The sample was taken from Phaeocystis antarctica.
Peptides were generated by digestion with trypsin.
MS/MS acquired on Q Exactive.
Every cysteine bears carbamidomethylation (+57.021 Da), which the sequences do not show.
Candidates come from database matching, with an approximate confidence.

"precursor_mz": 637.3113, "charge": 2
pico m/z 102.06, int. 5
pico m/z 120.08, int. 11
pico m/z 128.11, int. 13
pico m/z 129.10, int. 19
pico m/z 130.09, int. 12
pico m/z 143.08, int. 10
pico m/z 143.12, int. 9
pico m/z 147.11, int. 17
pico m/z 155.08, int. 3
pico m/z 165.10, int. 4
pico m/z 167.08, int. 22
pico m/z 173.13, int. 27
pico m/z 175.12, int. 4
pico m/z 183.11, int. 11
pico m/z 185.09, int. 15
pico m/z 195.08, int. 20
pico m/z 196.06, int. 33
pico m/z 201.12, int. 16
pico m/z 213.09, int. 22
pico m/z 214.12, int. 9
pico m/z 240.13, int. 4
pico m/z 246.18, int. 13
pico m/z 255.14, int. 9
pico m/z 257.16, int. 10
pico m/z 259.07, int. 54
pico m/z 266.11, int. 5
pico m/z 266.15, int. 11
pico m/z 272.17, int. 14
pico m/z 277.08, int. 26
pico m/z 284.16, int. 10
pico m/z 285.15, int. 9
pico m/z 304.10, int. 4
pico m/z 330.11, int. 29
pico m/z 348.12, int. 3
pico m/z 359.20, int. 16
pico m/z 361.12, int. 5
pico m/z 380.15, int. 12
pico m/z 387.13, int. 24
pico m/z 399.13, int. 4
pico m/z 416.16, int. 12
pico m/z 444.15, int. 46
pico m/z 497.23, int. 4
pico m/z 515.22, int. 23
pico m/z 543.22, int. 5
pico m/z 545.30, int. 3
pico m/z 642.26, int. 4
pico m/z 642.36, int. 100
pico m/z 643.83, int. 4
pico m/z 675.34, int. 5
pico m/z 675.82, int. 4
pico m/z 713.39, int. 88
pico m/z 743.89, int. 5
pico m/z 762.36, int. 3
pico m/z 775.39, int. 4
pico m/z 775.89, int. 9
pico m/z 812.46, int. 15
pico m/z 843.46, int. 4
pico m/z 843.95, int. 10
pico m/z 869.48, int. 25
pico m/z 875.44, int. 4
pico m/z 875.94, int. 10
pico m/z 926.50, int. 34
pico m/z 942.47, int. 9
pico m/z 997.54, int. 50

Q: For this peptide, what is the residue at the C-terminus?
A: R, that is, arginine.

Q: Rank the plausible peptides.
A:
1. EM[+15.9949]AGGVAPSVSPR (99%)

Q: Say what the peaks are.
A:
175.12  y1
272.17  y2
359.20  y3
545.30  y5
642.36  y6
713.39  y7
812.46  y8
869.48  y9
926.50  y10
997.54  y11
277.08  b2
348.12  b3
255.14  y2-NH3
213.09  b2-CH4SO
259.07  b2-H2O
330.11  b3-H2O
387.13  b4-H2O
444.15  b5-H2O
497.23  b6-CH4SO
543.22  b6-H2O
102.06  a1
167.08  internal PS-H2O
185.09  internal PS
214.12  internal GGV
266.15  internal PSV-H2O
284.16  internal PSV
285.15  internal AGGV

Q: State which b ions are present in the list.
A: b2 and b3.

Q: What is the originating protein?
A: KOW domain-containing protein (PANT1444_LOCUS18016, A0A7S0NCA2), residues 189 to 201; the same sequence is also encoded elsewhere (other genes: 1).